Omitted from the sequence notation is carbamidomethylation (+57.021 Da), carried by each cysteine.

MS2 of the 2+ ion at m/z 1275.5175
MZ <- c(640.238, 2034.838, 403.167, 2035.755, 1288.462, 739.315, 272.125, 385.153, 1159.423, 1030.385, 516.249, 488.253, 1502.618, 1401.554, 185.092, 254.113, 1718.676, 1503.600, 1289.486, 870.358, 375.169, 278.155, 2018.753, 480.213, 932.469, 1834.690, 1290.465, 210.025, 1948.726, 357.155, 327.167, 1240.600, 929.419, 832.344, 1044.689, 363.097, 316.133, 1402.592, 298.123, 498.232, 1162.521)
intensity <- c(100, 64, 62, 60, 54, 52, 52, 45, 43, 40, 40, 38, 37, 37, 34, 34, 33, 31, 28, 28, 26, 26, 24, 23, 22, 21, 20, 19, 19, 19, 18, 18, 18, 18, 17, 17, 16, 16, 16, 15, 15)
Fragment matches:
y2 +MK	278.155
y4 +SD	480.213
y5 +C	640.238
y6 +V	739.315
y7 +M	870.358
y8 +C	1030.385
y9 +E	1159.423
y10 +E	1288.462
y11 +L	1401.554
y12 +T	1502.618
y14 +SE	1718.676
b2 +SP	185.092
b3 +S	272.125
b4 +M	403.167
b5 +I	516.249
b8 +SND	832.344
y3-H2O	375.169
b3-H2O	254.113
b4-H2O	385.153
b5-H2O	498.232
b14-NH3	1503.600
a5	488.253
internal-PSM-H2O	298.123
internal-PSM	316.133
internal-CSD	363.097
Putative IDs:
1) SPSMISNDSETLEECMVCSDMK 99%
Modifications: only the fixed ones
Formula: C99H164N26O42S5
Calculated mass: 2549.0100 Da
Precursor error: +4.1 ppm
Share of listed intensity explained: 70%
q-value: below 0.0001
Organism: Homo sapiens
Observed mass: 2549.020 Da

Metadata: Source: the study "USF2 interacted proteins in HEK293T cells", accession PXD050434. Sample origin: Homo sapiens. Sample conditions: strain: HEK293T; material: cells; genotype: overexpression of GFP-USF2; treatment: GFP-Trap pull-down (bait GFP-USF2); extract: GFP-Trap eluate. Proteolysis was carried out with trypsin. The fragmentation method was HCD, and the measurements were made on Orbitrap Exploris 240.